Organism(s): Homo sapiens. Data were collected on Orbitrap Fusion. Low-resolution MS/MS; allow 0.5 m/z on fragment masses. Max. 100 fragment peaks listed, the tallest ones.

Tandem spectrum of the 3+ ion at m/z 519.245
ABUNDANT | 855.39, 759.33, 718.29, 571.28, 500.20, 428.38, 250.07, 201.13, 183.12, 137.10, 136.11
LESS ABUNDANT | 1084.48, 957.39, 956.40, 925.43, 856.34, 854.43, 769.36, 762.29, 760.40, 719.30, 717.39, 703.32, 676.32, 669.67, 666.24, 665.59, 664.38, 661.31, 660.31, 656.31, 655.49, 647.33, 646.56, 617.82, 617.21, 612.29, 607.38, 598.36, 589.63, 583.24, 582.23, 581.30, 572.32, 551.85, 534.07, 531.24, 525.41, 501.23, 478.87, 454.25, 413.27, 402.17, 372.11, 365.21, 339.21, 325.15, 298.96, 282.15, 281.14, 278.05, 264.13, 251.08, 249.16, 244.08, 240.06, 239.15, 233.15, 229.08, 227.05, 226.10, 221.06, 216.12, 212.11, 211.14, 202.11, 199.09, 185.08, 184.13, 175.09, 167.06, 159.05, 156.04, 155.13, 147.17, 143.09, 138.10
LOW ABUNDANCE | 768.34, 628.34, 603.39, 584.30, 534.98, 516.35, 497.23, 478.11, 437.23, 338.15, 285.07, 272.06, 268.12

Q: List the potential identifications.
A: EVNEQTHFASMPR[Label:13C(6)15N(4)]
How sure: high, 99%
Runners-up: none close

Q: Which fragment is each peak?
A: 185.08: y1 +R[Label:13C(6)15N(4)]; 282.15: y2 +P; 413.27: y3 +M; 500.20: y4 +S; 571.28: y5 +A; 718.29: y6 +F; 855.39: y7 +H; 428.38: y7++; 956.40: y8 +T; 478.87: y8++; 1084.48: y9 +Q; 607.38: y10++ +E; 664.38: y11++ +N; 229.08: b2 +EV; 167.06: y1-H2O; 264.13: y2-H2O; 325.15: b3-H2O; 582.23: b5-H2O; 201.13: a2; 501.23: y4 M+1; 719.30: y6 M+1; 856.34: y7 M+1; 957.39: y8 M+1

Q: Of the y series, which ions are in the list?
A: y1, y2, y3, y4, y5, y6, y7, y8, y9, y10 and y11.

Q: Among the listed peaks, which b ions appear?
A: b2.